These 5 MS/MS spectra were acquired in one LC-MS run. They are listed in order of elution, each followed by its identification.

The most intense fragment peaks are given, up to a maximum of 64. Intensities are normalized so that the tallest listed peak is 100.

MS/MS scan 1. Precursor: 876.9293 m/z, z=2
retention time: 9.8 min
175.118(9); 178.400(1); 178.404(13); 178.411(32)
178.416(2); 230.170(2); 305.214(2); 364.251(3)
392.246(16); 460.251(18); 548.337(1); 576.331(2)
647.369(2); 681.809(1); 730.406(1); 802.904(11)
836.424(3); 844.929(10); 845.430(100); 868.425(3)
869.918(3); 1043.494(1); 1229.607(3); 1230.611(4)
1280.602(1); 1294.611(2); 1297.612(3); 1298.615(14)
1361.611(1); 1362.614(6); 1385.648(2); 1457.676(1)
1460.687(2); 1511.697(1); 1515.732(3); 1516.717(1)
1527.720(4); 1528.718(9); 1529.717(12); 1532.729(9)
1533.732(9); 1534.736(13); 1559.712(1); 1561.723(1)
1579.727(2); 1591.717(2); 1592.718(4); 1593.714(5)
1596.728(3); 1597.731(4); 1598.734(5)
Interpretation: (+304.21)-SPSAM(+15.99)QQQDGLDR (strong)
Calculated monoisotopic mass: 1751.8433 Da; Order taken from the database: P2-S3, M5-D9, G10-D12
Explained peaks:
175.118(9) = y1; 178.400(1) = n/a; 178.404(13) = n/a; 178.411(32) = n/a
178.416(2) = n/a; 230.170(2) = n/a; 305.214(2) = intact tag; 364.251(3) = a1
392.246(16) = b1; 460.251(18) = y4; 548.337(1) = a3; 576.331(2) = b3
647.369(2) = b4; 681.809(1) = n/a; 730.406(1) = b5-CH4SO; 802.904(11) = n/a
836.424(3) = n/a; 844.929(10) = precursor-CH4SO^2; 845.430(100) = n/a; 868.425(3) = n/a
869.918(3) = n/a; 1043.494(1) = n/a; 1229.607(3) = b9-CH4SO; 1230.611(4) = b9-CH4SO 13C
1280.602(1) = n/a; 1294.611(2) = n/a; 1297.612(3) = y12-CH4SO; 1298.615(14) = n/a
1361.611(1) = y12; 1362.614(6) = n/a; 1385.648(2) = n/a; 1457.676(1) = n/a
1460.687(2) = n/a; 1511.697(1) = n/a; 1515.732(3) = n/a; 1516.717(1) = n/a
1527.720(4) = n/a; 1528.718(9) = n/a; 1529.717(12) = n/a; 1532.729(9) = n/a
1533.732(9) = n/a; 1534.736(13) = n/a; 1559.712(1) = n/a; 1561.723(1) = b12-NH3
1579.727(2) = n/a; 1591.717(2) = n/a; 1592.718(4) = n/a; 1593.714(5) = n/a
1596.728(3) = n/a; 1597.731(4) = n/a; 1598.734(5) = n/a

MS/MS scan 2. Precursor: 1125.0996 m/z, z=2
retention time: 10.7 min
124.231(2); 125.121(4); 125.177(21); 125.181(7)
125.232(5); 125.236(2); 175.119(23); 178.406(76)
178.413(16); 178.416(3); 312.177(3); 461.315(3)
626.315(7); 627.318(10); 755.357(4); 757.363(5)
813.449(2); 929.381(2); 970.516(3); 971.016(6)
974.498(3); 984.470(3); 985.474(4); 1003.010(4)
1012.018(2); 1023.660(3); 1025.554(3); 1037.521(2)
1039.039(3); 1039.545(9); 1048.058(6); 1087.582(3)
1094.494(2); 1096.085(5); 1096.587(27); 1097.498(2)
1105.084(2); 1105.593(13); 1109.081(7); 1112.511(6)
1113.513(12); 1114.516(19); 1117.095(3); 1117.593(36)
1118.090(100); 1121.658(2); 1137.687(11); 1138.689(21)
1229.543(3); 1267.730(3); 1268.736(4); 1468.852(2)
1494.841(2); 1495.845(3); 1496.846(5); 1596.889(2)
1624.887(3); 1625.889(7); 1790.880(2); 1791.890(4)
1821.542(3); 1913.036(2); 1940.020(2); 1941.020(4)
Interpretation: (+304.21)-RK(+304.21)EDEVEEWQHR (strong)
Calculated monoisotopic mass: 2248.1846 Da; Order taken from the database: K2-D4, E5-E7, W9-Q10
Explained peaks:
124.231(2) = n/a; 125.121(4) = n/a; 125.177(21) = n/a; 125.181(7) = n/a
125.232(5) = n/a; 125.236(2) = n/a; 175.119(23) = y1; 178.406(76) = n/a
178.413(16) = n/a; 178.416(3) = n/a; 312.177(3) = y2; 461.315(3) = b1
626.315(7) = y4; 627.318(10) = n/a; 755.357(4) = y5; 757.363(5) = n/a
813.449(2) = n/a; 929.381(2) = n/a; 970.516(3) = n/a; 971.016(6) = n/a
974.498(3) = n/a; 984.470(3) = n/a; 985.474(4) = n/a; 1003.010(4) = n/a
1012.018(2) = n/a; 1023.660(3) = n/a; 1025.554(3) = n/a; 1037.521(2) = n/a
1039.039(3) = n/a; 1039.545(9) = n/a; 1048.058(6) = n/a; 1087.582(3) = n/a
1094.494(2) = y8-H2O; 1096.085(5) = n/a; 1096.587(27) = n/a; 1097.498(2) = n/a
1105.084(2) = n/a; 1105.593(13) = n/a; 1109.081(7) = n/a; 1112.511(6) = y8
1113.513(12) = n/a; 1114.516(19) = n/a; 1117.095(3) = n/a; 1117.593(36) = n/a
1118.090(100) = n/a; 1121.658(2) = n/a; 1137.687(11) = b4; 1138.689(21) = n/a
1229.543(3) = n/a; 1267.730(3) = n/a; 1268.736(4) = n/a; 1468.852(2) = n/a
1494.841(2) = b7; 1495.845(3) = b7 13C; 1496.846(5) = b7 13C2; 1596.889(2) = n/a
1624.887(3) = n/a; 1625.889(7) = n/a; 1790.880(2) = n/a; 1791.890(4) = n/a
1821.542(3) = n/a; 1913.036(2) = n/a; 1940.020(2) = n/a; 1941.020(4) = n/a

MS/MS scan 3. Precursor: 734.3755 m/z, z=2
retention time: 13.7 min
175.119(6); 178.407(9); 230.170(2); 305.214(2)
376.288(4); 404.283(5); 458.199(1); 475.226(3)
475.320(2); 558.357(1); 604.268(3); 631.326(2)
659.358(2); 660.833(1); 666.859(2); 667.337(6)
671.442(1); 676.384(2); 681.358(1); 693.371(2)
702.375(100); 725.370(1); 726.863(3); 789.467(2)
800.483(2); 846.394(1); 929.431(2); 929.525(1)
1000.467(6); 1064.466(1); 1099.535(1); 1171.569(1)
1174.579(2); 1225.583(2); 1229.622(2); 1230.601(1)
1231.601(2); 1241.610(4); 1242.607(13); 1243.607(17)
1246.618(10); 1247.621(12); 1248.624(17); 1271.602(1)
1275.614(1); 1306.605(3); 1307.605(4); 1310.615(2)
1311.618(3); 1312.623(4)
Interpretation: (+304.21)-VAM(+15.99)LEENGER (strong)
Calculated monoisotopic mass: 1466.7360 Da; Order taken from the database: L4-E5, N7-E9
Explained peaks:
175.119(6) = y1; 178.407(9) = n/a; 230.170(2) = n/a; 305.214(2) = intact tag
376.288(4) = a1; 404.283(5) = b1; 458.199(1) = y4-NH3; 475.226(3) = y4
475.320(2) = b2; 558.357(1) = b3-CH4SO; 604.268(3) = y5; 631.326(2) = n/a
659.358(2) = n/a; 660.833(1) = n/a; 666.859(2) = n/a; 667.337(6) = n/a
671.442(1) = b4-CH4SO; 676.384(2) = n/a; 681.358(1) = n/a; 693.371(2) = n/a
702.375(100) = precursor-CH4SO^2; 725.370(1) = precursor-H2O^2; 726.863(3) = n/a; 789.467(2) = n/a
800.483(2) = b5-CH4SO; 846.394(1) = y7; 929.431(2) = y8-CH4SO; 929.525(1) = b6-CH4SO
1000.467(6) = y9-CH4SO; 1064.466(1) = y9; 1099.535(1) = n/a; 1171.569(1) = n/a
1174.579(2) = n/a; 1225.583(2) = n/a; 1229.622(2) = n/a; 1230.601(1) = n/a
1231.601(2) = n/a; 1241.610(4) = n/a; 1242.607(13) = n/a; 1243.607(17) = n/a
1246.618(10) = n/a; 1247.621(12) = n/a; 1248.624(17) = n/a; 1271.602(1) = n/a
1275.614(1) = b9-H2O; 1306.605(3) = n/a; 1307.605(4) = n/a; 1310.615(2) = n/a
1311.618(3) = n/a; 1312.623(4) = n/a

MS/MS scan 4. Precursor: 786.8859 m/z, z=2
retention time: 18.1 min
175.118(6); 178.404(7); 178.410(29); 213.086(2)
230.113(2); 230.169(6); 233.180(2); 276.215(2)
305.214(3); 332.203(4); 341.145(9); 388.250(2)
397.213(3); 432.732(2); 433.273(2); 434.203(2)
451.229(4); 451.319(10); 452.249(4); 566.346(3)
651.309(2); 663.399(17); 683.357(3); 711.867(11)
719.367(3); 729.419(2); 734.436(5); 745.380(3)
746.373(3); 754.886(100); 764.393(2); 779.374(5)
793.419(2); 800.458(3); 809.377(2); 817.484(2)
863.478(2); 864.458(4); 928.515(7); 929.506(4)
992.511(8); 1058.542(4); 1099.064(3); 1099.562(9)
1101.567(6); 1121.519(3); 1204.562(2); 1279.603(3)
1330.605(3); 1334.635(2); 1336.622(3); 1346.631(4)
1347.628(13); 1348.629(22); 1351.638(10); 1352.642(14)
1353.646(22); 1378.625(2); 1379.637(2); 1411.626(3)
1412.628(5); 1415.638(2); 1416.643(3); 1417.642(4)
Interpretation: (+304.21)-M(+15.99)ENNLAEFER (strong)
Calculated monoisotopic mass: 1571.7574 Da; Order taken from the database: E2-N4, A6-E7, F8-E9
Explained peaks:
175.118(6) = y1; 178.404(7) = n/a; 178.410(29) = n/a; 213.086(2) = n/a
230.113(2) = n/a; 230.169(6) = n/a; 233.180(2) = n/a; 276.215(2) = n/a
305.214(3) = intact tag; 332.203(4) = n/a; 341.145(9) = n/a; 388.250(2) = n/a
397.213(3) = n/a; 432.732(2) = n/a; 433.273(2) = n/a; 434.203(2) = y3-NH3
451.229(4) = y3; 451.319(10) = n/a; 452.249(4) = b1; 566.346(3) = n/a
651.309(2) = y5; 663.399(17) = n/a; 683.357(3) = n/a; 711.867(11) = n/a
719.367(3) = n/a; 729.419(2) = n/a; 734.436(5) = n/a; 745.380(3) = b4-CH4SO
746.373(3) = n/a; 754.886(100) = precursor-CH4SO^2; 764.393(2) = y6; 779.374(5) = n/a
793.419(2) = n/a; 800.458(3) = n/a; 809.377(2) = b4; 817.484(2) = n/a
863.478(2) = n/a; 864.458(4) = n/a; 928.515(7) = n/a; 929.506(4) = n/a
992.511(8) = n/a; 1058.542(4) = b7-CH4SO; 1099.064(3) = n/a; 1099.562(9) = n/a
1101.567(6) = n/a; 1121.519(3) = y9; 1204.562(2) = n/a; 1279.603(3) = n/a
1330.605(3) = n/a; 1334.635(2) = n/a; 1336.622(3) = n/a; 1346.631(4) = n/a
1347.628(13) = n/a; 1348.629(22) = n/a; 1351.638(10) = n/a; 1352.642(14) = n/a
1353.646(22) = n/a; 1378.625(2) = n/a; 1379.637(2) = n/a; 1411.626(3) = n/a
1412.628(5) = n/a; 1415.638(2) = n/a; 1416.643(3) = n/a; 1417.642(4) = n/a

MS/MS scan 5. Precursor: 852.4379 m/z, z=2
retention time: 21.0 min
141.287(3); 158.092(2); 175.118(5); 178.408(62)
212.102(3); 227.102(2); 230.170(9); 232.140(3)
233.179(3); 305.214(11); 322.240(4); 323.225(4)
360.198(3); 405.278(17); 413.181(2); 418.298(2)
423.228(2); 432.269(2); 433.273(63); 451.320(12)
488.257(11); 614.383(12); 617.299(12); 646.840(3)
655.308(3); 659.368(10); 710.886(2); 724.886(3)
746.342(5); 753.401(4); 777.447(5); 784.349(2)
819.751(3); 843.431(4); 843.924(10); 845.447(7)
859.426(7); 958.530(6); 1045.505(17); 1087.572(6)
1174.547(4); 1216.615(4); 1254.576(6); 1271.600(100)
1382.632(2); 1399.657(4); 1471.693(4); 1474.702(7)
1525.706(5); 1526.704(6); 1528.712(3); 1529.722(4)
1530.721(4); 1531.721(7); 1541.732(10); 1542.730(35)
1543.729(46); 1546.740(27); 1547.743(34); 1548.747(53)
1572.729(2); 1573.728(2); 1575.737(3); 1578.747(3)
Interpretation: (+304.21)-QPEWLEEQQGR (very strong)
Calculated monoisotopic mass: 1702.8599 Da; Order taken from the database: none
Explained peaks:
141.287(3) = n/a; 158.092(2) = y1-NH3; 175.118(5) = y1; 178.408(62) = n/a
212.102(3) = n/a; 227.102(2) = int. PE; 230.170(9) = n/a; 232.140(3) = y2
233.179(3) = n/a; 305.214(11) = intact tag; 322.240(4) = n/a; 323.225(4) = n/a
360.198(3) = y3; 405.278(17) = a1; 413.181(2) = int. PEW; 418.298(2) = n/a
423.228(2) = n/a; 432.269(2) = n/a; 433.273(63) = b1; 451.320(12) = n/a
488.257(11) = y4; 614.383(12) = n/a; 617.299(12) = y5; 646.840(3) = n/a
655.308(3) = int. PEWLE; 659.368(10) = b3; 710.886(2) = n/a; 724.886(3) = n/a
746.342(5) = y6; 753.401(4) = n/a; 777.447(5) = n/a; 784.349(2) = int. PEWLEE
819.751(3) = n/a; 843.431(4) = precursor-H2O^2; 843.924(10) = precursor-NH3^2; 845.447(7) = b4
859.426(7) = y7; 958.530(6) = b5; 1045.505(17) = y8; 1087.572(6) = b6
1174.547(4) = y9; 1216.615(4) = b7; 1254.576(6) = y10-NH3; 1271.600(100) = y10
1382.632(2) = n/a; 1399.657(4) = n/a; 1471.693(4) = n/a; 1474.702(7) = n/a
1525.706(5) = n/a; 1526.704(6) = n/a; 1528.712(3) = n/a; 1529.722(4) = n/a
1530.721(4) = n/a; 1531.721(7) = n/a; 1541.732(10) = n/a; 1542.730(35) = n/a
1543.729(46) = n/a; 1546.740(27) = n/a; 1547.743(34) = n/a; 1548.747(53) = n/a
1572.729(2) = n/a; 1573.728(2) = n/a; 1575.737(3) = n/a; 1578.747(3) = n/a

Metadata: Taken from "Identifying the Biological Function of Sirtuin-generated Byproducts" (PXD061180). Sample organism: Homo sapiens. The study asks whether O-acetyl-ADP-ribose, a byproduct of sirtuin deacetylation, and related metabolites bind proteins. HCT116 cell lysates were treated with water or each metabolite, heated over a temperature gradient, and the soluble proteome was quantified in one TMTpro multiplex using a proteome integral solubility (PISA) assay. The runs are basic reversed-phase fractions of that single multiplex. Peptides were generated by digestion with trypsin. Tandem mass spectra were obtained on Orbitrap Fusion Lumos by means of HCD fragmentation.